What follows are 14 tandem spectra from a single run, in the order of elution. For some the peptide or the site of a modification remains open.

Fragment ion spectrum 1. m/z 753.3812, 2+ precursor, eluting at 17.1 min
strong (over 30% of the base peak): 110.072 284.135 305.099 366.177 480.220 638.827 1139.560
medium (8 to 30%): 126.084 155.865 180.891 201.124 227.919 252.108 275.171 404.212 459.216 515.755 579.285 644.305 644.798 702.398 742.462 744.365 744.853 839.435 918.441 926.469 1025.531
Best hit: DIHNVSHNIAEGAK isolated at M+1 (high)
Modified residues: none; Elemental formula: C63H101N21O22; Calculated mass: 1503.7430 Da; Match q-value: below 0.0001; Neutral mass: 1504.748 Da (M+1 peak)
Matched peaks:
110.072 Imm-H
201.124 a2
252.108 int(HN)
275.171 y3
366.177 b3
404.212 y4
459.216 b8++
480.220 b4
515.755 b9++
579.285 b5
638.827 y12++
644.305 b12++
744.365 prec-NH3++
839.435 y8
926.469 y9
1025.531 y10
1139.560 y11

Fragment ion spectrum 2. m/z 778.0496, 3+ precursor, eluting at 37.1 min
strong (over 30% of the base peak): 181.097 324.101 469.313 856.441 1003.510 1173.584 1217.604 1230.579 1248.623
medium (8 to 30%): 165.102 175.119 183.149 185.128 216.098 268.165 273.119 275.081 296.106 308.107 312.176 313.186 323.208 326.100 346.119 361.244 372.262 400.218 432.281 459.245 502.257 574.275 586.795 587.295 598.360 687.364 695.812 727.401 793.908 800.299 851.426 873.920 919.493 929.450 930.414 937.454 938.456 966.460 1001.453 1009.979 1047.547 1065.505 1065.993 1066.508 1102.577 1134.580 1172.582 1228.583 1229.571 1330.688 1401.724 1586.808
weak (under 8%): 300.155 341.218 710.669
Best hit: ALQSGQC[Carbamidomethyl]GGAAIDVFEEEPPKK isolated at M+1 (high)
Modified residues: carbamidomethylation on C7; Elemental formula: C100H159N27O35S; Calculated mass: 2330.1213 Da; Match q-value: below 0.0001; Neutral mass: 2331.127 Da (M+1 peak)
Matched peaks:
185.128 b2
216.098 int(QS)
273.119 int(QSG)
275.081 int(C[Carbamidomethyl]GG)
300.155 int(AID)
313.186 b3
323.208 int(PPK)
346.119 int(GQC[Carbamidomethyl])
372.262 y3
400.218 b4
469.313 y4
502.257 y8++
598.360 y5
727.401 y6
793.908 y15++
856.441 y7
873.920 y16++
930.414 b10
966.460 y18++
1001.453 b11
1003.510 y8
1009.979 y19++
1065.505 y20-NH3++
1102.577 y9
1217.604 y10
1229.571 b13
1230.579 b13 isotope
1330.688 y11
1401.724 y12
1586.808 y15

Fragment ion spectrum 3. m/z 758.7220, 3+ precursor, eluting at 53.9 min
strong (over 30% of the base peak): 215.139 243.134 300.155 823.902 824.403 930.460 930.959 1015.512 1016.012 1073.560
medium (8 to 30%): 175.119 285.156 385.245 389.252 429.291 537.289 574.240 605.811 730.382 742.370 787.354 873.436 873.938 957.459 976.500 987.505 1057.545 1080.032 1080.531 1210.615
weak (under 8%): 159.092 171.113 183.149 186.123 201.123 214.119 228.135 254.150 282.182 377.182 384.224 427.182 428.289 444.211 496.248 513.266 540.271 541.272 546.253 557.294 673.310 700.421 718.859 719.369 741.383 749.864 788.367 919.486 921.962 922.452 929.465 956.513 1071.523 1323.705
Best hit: IEGINVYC[Carbamidomethyl]LHPGSINTDLTR isolated at M+2 (high)
Modified residues: carbamidomethylation on C8; Elemental formula: C98H158N28O32S; Calculated mass: 2271.1318 Da; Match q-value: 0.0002; Neutral mass: 2273.144 Da (M+2 peak)
Matched peaks:
171.113 int(GI)
175.119 y1
186.123 y3-H2O++
201.123 int(SI)
214.119 int(NV)
215.139 a2
228.135 int(IN)
243.134 b2
285.156 int(GIN)
300.155 b3
377.182 int(NVY)
384.224 int(GINV)
389.252 y3
444.211 int(INTD)
537.289 y10++
605.811 y11++
719.369 y6
742.370 y13++
823.902 y14++
824.403 y14++ isotope
873.436 y15++
873.938 y15++ isotope
919.486 y8
930.460 y16++
930.959 y16++ isotope
976.500 y9
1015.512 y18++
1016.012 y18++ isotope
1071.523 y19-NH3++
1073.560 y10
1080.032 y19++
1080.531 y19++ isotope
1210.615 y11
1323.705 y12

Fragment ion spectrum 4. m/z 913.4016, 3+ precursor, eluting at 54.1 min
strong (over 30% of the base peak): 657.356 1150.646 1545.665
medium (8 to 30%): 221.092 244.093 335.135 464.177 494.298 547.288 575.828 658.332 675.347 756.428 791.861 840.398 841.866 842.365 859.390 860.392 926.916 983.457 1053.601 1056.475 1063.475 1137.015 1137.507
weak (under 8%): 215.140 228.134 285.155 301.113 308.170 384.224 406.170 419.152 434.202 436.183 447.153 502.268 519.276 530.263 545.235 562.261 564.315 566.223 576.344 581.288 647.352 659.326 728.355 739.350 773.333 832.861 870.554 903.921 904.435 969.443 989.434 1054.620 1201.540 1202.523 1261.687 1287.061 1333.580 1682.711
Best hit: YGNEFC[Carbamidomethyl]IAVHPDNYSETGYWSAR isolated at M+2 (high)
Modified residues: carbamidomethylation on C6; Elemental formula: C122H166N32O39S; Calculated mass: 2735.1711 Da; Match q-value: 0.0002; Neutral mass: 2737.183 Da (M+2 peak)
Matched peaks:
221.092 b2
301.113 int(GNE)
308.170 int(AVH)
335.135 b3
436.183 a4
447.153 b4-NH3
464.177 b4
739.350 y6
773.333 y13++
832.861 y14-H2O++
840.398 y7
841.866 y14++
842.365 y14++ isotope
926.916 y16++
969.443 y8
983.457 y17++
1056.475 y9
1063.475 y18++
1137.015 y19++
1137.507 y19++ isotope
1201.540 y20++
1287.061 y22++
1333.580 y11
1545.665 y13
1682.711 y14

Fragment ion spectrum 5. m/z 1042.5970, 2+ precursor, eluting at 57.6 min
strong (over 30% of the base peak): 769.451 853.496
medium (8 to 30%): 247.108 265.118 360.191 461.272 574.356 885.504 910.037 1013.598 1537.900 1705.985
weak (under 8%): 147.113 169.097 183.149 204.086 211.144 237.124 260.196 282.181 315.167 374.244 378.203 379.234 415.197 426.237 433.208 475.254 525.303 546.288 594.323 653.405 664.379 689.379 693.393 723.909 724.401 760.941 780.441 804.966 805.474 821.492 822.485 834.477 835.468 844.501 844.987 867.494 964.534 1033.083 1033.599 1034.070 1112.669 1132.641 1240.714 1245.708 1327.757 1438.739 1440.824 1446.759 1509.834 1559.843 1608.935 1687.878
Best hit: YTIPAPLSQVKPVDISNIK isolated at M+1 (high)
Modified residues: none; Elemental formula: C96H159N23O28; Calculated mass: 2082.1725 Da; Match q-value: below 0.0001; Neutral mass: 2083.179 Da (M+1 peak)
Matched peaks:
147.113 y1
169.097 int(PA)
183.149 int(IP-CO)
211.144 int(IP)
237.124 a2
247.108 b2-H2O
260.196 y2
265.118 b2
282.181 int(IPA)
315.167 int(SQV)
360.191 b3-H2O
374.244 y3
378.203 b3
379.234 int(IPAP)
426.237 int(PLSQ)
461.272 y4
475.254 b4
525.303 int(PLSQV)
546.288 b5
574.356 y5
594.323 int(PAPLSQ)
664.379 y12++
689.379 y6
760.941 y14-NH3++
769.451 y14++
804.966 y15++
805.474 y15++ isotope
844.501 y16-H2O++
844.987 y16-NH3++
853.496 y16++
867.494 y8-H2O
885.504 y8
910.037 y17++
1013.598 y9
1033.083 prec-H2O++
1112.669 y10
1240.714 y11
1327.757 y12
1440.824 y13
1509.834 b14
1537.900 y14
1608.935 y15
1705.985 y16

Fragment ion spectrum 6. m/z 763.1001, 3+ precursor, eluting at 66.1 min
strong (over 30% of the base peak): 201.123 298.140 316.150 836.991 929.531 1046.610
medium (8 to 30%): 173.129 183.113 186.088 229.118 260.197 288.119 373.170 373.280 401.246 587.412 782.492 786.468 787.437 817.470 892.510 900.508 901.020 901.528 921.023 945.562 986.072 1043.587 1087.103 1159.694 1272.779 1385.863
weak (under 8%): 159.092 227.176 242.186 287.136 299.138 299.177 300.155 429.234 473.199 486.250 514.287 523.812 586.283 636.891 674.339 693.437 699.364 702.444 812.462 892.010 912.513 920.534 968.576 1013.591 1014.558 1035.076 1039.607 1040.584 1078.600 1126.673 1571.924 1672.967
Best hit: LSDLGQTGEILITKDDTLLLK isolated at M+1 (high)
Modified residues: none; Elemental formula: C101H176N24O35; Calculated mass: 2285.2730 Da; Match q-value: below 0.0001; Neutral mass: 2286.278 Da (M+1 peak)
Matched peaks:
173.129 a2
183.113 b2-H2O
186.088 int(GQ)
201.123 b2
227.176 int(IL)
229.118 int(DL)
242.186 y2-H2O
260.197 y2
287.136 int(GQT)
288.119 int(TGE)
298.140 b3-H2O
300.155 int(GEI)
316.150 b3
373.170 int(SDLG)
373.280 y3
429.234 b4
523.812 y9++
587.412 y5
636.891 y11++
693.437 y12++
702.444 y6
786.468 y14++
817.470 y7
836.991 y15++
892.010 y16-H2O++
892.510 y16-NH3++
901.020 y16++
901.528 y16++ isotope
920.534 y17-H2O++
921.023 y17-NH3++
929.531 y17++
945.562 y8
986.072 y18++
1035.076 y19-NH3++
1043.587 y19++
1046.610 y9
1087.103 y20++
1159.694 y10
1272.779 y11
1385.863 y12
1571.924 y14
1672.967 y15

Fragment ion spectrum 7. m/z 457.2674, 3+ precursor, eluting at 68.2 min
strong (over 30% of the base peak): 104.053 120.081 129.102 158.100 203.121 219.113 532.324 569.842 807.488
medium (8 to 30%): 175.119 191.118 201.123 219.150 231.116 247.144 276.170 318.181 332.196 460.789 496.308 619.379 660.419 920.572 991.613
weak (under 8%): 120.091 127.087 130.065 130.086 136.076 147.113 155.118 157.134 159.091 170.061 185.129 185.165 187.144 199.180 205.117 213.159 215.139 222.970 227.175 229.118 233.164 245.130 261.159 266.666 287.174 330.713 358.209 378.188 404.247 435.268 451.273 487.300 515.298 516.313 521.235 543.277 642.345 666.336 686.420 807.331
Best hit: MVFALFKPFLR isolated at M+1 (high)
Modified residues: none; Elemental formula: C69H105N15O12S; Calculated mass: 1367.7788 Da; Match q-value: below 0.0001; Neutral mass: 1368.780 Da (M+1 peak)
Matched peaks:
104.053 Imm-M
120.081 Imm-F
157.134 int(AL-CO)
175.119 y1
185.129 int(AL)
191.118 int(FA-CO)
203.121 a2
219.113 int(FA)
219.150 int(VF-CO)
231.116 b2
233.164 int(LF-CO)
245.130 int(PF)
247.144 int(VF)
261.159 int(LF)
266.666 y4++
276.170 int(FK)
318.181 int(VFA)
330.713 y5++
332.196 int(FAL)
378.188 b3
404.247 y6++
435.268 y3
460.789 y7++
496.308 y8++
515.298 y4-NH3
532.324 y4
569.842 y9++
619.379 y10++
660.419 y5
807.488 y6
920.572 y7
991.613 y8

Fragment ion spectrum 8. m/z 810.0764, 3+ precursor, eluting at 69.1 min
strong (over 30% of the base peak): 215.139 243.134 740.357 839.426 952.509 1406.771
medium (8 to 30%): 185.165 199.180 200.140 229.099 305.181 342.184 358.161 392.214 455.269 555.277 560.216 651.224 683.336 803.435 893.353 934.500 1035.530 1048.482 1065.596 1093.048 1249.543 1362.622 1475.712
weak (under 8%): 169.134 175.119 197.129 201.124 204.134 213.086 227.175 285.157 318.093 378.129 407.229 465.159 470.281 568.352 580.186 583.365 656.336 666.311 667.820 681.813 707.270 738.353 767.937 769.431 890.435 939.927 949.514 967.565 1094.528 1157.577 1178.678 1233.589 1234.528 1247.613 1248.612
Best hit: LEDSDFDAKPMILLVGQYSTGK isolated at M+1 (high)
Modified residues: none; Elemental formula: C108H171N25O36S; Calculated mass: 2426.2039 Da; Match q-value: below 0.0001; Neutral mass: 2427.207 Da (M+1 peak)
Matched peaks:
199.180 int(IL-CO)
200.140 int(AK)
204.134 y2
215.139 a2
227.175 int(IL)
229.099 int(PM)
243.134 b2
285.157 int(VGQ)
305.181 y3
318.093 int(DSD)
342.184 int(PMI)
358.161 b3
378.129 int(DFD)
392.214 y4
455.269 int(PMIL)
465.159 int(DSDF)
470.281 int(KPMI)
555.277 y5
560.216 b5
568.352 int(PMILL)
666.311 y6-NH3
681.813 b12++
683.336 y6
738.353 b13++
740.357 y7
767.937 y14++
839.426 y8
893.353 b8
934.500 y17++
952.509 y9
1035.530 y19++
1065.596 y10
1093.048 y20++
1157.577 y21++
1178.678 y11
1249.543 b11
1362.622 b12
1406.771 y13
1475.712 b13

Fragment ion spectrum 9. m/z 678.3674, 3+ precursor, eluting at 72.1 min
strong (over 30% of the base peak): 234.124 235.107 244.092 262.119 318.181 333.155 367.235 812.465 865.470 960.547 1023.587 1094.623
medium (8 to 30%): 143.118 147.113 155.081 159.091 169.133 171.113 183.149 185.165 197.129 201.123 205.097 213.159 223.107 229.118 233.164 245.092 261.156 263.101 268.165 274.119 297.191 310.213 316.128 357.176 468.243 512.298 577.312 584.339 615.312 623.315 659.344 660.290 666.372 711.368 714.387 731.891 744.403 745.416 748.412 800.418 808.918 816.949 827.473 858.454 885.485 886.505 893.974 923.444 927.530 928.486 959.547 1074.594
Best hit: unidentified
Neutral mass: 2032.080 Da

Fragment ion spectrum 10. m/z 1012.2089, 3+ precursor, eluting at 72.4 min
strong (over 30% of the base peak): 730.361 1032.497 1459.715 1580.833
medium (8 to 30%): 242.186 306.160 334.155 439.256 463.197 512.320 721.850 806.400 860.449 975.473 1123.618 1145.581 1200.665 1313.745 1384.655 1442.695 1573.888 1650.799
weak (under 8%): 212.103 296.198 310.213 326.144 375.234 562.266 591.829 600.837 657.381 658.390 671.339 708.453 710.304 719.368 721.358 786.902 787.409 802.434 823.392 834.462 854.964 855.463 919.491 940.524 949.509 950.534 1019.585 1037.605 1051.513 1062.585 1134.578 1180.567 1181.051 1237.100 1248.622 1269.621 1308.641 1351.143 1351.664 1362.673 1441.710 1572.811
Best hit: KNLGVPVLESYLFIPNNTNLSSQESIR isolated at M+2 (high)
Modified residues: none; Elemental formula: C135H218N36O43; Calculated mass: 3031.5978 Da; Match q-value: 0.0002; Neutral mass: 3033.605 Da (M+2 peak)
Matched peaks:
212.103 int(PN)
296.198 int(VPV)
310.213 int(PVL)
326.144 int(PNN)
375.234 y3
439.256 int(PVLE)
512.320 b5
591.829 b11-H2O++
600.837 b11++
657.381 b12++
708.453 b7
719.368 y6
721.358 y13-H2O++
721.850 y13-NH3++
730.361 y13++
786.902 y14++
787.409 y14++ isotope
806.400 y7
860.449 y15++
919.491 y8
1019.585 b10-H2O
1037.605 b10
1134.578 y10
1200.665 b11
1248.622 y11
1313.745 b12
1362.673 y12
1441.710 y13-H2O
1442.695 y13-NH3
1459.715 y13
1572.811 y14
1573.888 b14

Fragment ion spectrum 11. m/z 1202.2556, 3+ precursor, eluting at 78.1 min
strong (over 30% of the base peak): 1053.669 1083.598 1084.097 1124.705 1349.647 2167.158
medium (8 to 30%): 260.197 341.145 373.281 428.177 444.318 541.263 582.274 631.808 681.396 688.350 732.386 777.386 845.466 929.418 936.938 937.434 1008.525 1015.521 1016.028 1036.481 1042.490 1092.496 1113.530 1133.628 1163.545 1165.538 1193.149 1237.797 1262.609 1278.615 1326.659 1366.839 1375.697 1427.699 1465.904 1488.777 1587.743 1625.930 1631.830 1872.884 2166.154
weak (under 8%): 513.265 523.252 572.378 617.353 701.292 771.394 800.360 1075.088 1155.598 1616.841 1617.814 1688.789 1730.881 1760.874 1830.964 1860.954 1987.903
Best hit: KPDIMADSAYAVLIQNPSTC[Carbamidomethyl]TGNFYIDEDILK isolated at M+2 (high)
Modified residues: carbamidomethylation on C20; Elemental formula: C159H248N38O53S2; Calculated mass: 3601.7320 Da; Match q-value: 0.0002; Neutral mass: 3603.745 Da (M+2 peak)
Matched peaks:
260.197 y2
373.281 y3
582.274 b11++
617.353 y5
631.808 b12++
688.350 b13++
732.386 y6
845.466 y7
936.938 y16++
937.434 y16++ isotope
1008.525 y8
1092.496 b10
1155.598 y9
1163.545 b11
1262.609 b12
1326.659 y11
1375.697 b13
1427.699 y12
1488.777 b14
1587.743 y13
1616.841 b15
1688.789 y14
1730.881 b16
1872.884 y16

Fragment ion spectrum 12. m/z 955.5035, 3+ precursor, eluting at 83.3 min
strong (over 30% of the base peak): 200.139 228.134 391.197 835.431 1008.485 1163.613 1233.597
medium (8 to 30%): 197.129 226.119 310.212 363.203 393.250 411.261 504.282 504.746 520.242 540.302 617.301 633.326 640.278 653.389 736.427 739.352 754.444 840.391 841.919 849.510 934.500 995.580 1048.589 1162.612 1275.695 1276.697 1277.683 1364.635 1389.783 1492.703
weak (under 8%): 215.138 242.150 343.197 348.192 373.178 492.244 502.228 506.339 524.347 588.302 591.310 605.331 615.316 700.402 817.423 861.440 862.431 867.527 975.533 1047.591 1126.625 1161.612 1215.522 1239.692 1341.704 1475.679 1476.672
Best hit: NLYIPVITLETIQMPQPATVC[Carbamidomethyl]TTMK isolated at M+2 (fairly high)
Modified residues: carbamidomethylation on C21; Elemental formula: C127H212N30O38S3; Calculated mass: 2861.4741 Da; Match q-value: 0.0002; Neutral mass: 2863.489 Da (M+2 peak)
Matched peaks:
197.129 int(PV)
200.139 a2
215.138 int(IT)
226.119 int(PQ)
228.134 b2
242.150 int(IQ)
310.212 int(IPV)
343.197 int(TIQ)
363.203 a3
391.197 b3
411.261 int(PVIT)
504.282 b4
504.746 y9++
524.347 int(PVITL)
617.301 y11++
640.278 y5
653.389 int(PVITLE)
700.402 b6
739.352 y6
840.391 y7
1008.485 y9
1233.597 y11
1239.692 b11-H2O
1364.635 y12
1475.679 y13-NH3
1476.672 y13-NH3 isotope
1492.703 y13

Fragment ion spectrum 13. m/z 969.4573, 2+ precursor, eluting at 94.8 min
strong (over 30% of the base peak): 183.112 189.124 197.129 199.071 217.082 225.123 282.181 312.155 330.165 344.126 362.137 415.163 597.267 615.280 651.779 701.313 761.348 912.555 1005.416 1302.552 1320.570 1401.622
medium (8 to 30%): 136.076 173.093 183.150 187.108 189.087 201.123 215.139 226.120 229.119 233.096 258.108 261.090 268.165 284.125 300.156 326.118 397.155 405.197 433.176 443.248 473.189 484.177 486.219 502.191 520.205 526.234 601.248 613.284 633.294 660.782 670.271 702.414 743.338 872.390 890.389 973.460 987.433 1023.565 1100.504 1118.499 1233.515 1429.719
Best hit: EMTASLQEDLDSVLSELG isolated at M+1 (high)
Modified residues: none; Elemental formula: C80H133N19O34S; Calculated mass: 1935.8983 Da; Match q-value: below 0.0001; Neutral mass: 1936.900 Da (M+1 peak)
Matched peaks:
173.093 int(TA)
183.112 int(SL-H2O)
187.108 int(SV)
189.087 int(SE-CO)
189.124 y2
199.071 int(SE-H2O)
201.123 int(SL)
217.082 int(SE)
229.119 int(DL)
233.096 a2
258.108 int(QE)
261.090 b2
300.156 y3-H2O
312.155 int(LSE-H2O)
330.165 int(LSE)
344.126 b3-H2O
362.137 b3
405.197 y4
415.163 b4-H2O
433.176 b4
443.248 int(LSEL)
473.189 int(EDLD)
486.219 int(LQED)
502.191 b5-H2O
520.205 b5
615.280 b6-H2O
633.294 b6
743.338 b7-H2O
761.348 b7
872.390 b8-H2O
890.389 b8
1005.416 b9
1100.504 b10-H2O
1118.499 b10
1233.515 b11
1302.552 b12-H2O
1320.570 b12
1401.622 b13-H2O

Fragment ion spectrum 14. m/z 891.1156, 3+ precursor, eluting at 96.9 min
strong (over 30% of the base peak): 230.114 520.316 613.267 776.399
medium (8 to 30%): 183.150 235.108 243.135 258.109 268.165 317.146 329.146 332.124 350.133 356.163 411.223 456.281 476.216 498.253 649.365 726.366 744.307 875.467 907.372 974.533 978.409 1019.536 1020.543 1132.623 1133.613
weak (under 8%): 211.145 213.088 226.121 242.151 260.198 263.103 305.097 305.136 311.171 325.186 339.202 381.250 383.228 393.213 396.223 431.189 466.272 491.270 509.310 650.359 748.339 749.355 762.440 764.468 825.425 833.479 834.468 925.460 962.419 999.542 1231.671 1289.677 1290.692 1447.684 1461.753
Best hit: DFSVEGLDVFVN[Deamidated]DVLEGALEPYLK isolated at M+2 (fairly high)
Modified residues: deamidation on N12; Elemental formula: C123H185N25O41; Calculated mass: 2668.3160 Da; Neutral mass: 2670.325 Da (M+2 peak)
Matched peaks:
235.108 a2
242.151 int(GAL)
258.109 int(EGA)
260.198 y2
263.103 b2
325.186 y5++
332.124 b3-H2O
350.133 b3
411.223 int(ALEP)
431.189 b4-H2O
520.316 y4
649.365 y5
748.339 b7
762.440 y6
833.479 y7
1019.536 y9
1020.543 y9 isotope
1132.623 y10
1231.671 y11
1461.753 y13

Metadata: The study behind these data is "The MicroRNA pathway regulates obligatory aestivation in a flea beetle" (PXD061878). The material is from Psylliodes chrysocephalus. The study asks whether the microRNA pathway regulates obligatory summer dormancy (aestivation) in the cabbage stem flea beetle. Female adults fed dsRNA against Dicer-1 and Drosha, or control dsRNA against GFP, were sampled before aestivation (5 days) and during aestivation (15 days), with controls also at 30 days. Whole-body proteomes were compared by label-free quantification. Sample conditions: material: whole body, adult females (pool of 4). Digestion: trypsin. The spectra come from Q Exactive, and fragmentation was by HCD.